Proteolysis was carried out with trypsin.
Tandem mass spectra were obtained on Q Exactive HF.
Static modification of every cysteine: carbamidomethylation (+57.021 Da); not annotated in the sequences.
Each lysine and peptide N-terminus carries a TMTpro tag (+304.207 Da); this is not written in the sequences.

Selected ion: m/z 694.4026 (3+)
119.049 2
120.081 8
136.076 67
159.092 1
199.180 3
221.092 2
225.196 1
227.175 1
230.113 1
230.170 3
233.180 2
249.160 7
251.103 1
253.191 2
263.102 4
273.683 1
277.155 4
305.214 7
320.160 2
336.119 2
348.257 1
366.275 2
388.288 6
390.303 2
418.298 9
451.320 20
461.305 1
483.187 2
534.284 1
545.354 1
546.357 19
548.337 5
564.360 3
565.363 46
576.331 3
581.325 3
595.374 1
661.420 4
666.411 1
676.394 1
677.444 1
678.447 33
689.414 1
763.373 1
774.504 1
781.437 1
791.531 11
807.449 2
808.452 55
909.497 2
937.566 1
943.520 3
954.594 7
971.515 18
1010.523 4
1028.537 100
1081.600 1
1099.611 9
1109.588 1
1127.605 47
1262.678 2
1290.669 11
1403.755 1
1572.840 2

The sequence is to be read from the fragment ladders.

Converting the precursor at m/z 694.4026 (3+) to neutral mass gives 2080.186 Da.

y ladder from the C-terminus, baseline water + proton = 19.018:
y1 451.320: +432.302 = K(+304.21)
y2 565.363: +114.043 = N
y3 678.447: +113.084 = L/I
y4 791.531: +113.084 = L/I
y5 954.594: +163.063 = Y
What remains between the final y ion and the whole peptide (MH+)? 1126.60 = a gap (residues unknown)

b ions read from the N-terminal end; the starting point is a proton (1.007):
b1 418.298: +417.291 = L/I with the terminal +304.21
b2 546.357: +128.059 = Q
b4 808.452: +262.095 = a gap that may be D + F, or M + M (this step gives no order)
b5 971.515: +163.063 = Y
b6 1028.537: +57.022 = G
b7 1127.605: +99.068 = V
b8 1290.669: +163.064 = Y
b9 1403.755: +113.086 = L/I
Difference between MH+ less water and the last b ion: 659.43 = a gap (residues unknown)

These steps get as far as LQ{262.095}YGVYLLNK, leaving the gaps open. Mass does not tell L from I, so L stands for either.

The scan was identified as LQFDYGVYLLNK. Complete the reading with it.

The gap of 262.095 is FD, calculated 262.095.
Whole peptide: calculated 2080.185 Da, measured 2080.186.

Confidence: near certain
Explained peaks:
120.081 → imm. F
136.076 → imm. Y
199.180 → internal LL-CO
221.092 → internal YG
227.175 → internal LL
249.160 → internal YL-CO
263.102 → internal FD
277.155 → internal YL
305.214 → cleaved tag
320.160 → internal YGV
336.119 → internal DYG
390.303 → a1
418.298 → b1
451.320 → y1
483.187 → internal FDYG
546.357 → b2
548.337 → y2-NH3
565.363 → y2
661.420 → y3-NH3
676.394 → b3-NH3
678.447 → y3
774.504 → y4-NH3
791.531 → y4
808.452 → b4
937.566 → y5-NH3
943.520 → a5
954.594 → y5
971.515 → b5
1010.523 → b6-H2O
1028.537 → b6
1099.611 → a7
1109.588 → b7-H2O
1127.605 → b7
1262.678 → a8
1290.669 → b8
1403.755 → b9